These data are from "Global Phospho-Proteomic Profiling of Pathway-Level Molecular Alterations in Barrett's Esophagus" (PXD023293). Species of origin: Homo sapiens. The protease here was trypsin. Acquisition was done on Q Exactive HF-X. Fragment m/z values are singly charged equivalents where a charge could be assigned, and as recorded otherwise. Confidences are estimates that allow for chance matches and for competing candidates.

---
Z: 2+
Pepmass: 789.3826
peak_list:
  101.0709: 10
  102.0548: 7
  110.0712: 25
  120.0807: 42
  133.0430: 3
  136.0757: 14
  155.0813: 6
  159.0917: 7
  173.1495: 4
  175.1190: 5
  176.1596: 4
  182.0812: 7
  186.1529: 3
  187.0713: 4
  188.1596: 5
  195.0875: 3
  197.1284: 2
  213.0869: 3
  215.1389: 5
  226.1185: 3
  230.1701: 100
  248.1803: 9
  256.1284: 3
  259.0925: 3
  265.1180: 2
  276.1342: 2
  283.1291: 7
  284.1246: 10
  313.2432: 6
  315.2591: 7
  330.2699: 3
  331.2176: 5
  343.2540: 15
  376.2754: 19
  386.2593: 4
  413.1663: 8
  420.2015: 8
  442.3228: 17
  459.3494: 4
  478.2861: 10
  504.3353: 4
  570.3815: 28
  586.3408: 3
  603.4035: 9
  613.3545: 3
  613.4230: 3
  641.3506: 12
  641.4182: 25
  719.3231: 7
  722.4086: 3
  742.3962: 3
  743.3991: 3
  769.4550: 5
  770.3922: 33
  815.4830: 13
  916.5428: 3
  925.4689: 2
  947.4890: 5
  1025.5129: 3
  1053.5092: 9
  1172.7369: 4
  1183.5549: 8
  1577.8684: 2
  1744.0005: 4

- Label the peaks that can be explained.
  182.0812,y1
283.1291,y2
331.2176,b1
478.2861,b2
641.3506,b3
770.3922,b4
1053.5092,b7
265.1180,y2-H2O
613.3545,a3
742.3962,a4
1025.5129,a7
284.1246,EPG internal
413.1663,EPGE internal
102.0548,Imm-E
120.0807,Imm-F
136.0757,Imm-Y
230.1701,whole tag

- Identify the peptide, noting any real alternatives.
  #1 [TMT6plex]-TFYEPGEEITY, secure

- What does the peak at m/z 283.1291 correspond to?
  The ion y2 accounts for m/z 283.1291: the last 2 residues (TY), charge 1+.

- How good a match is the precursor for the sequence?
  A theoretical m/z of 789.3823 puts the error at +0.4 ppm.

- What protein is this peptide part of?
  Beta-2-glycoprotein 1 (APOH, P02749), residues 39 to 49.

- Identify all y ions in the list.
  y1 and y2.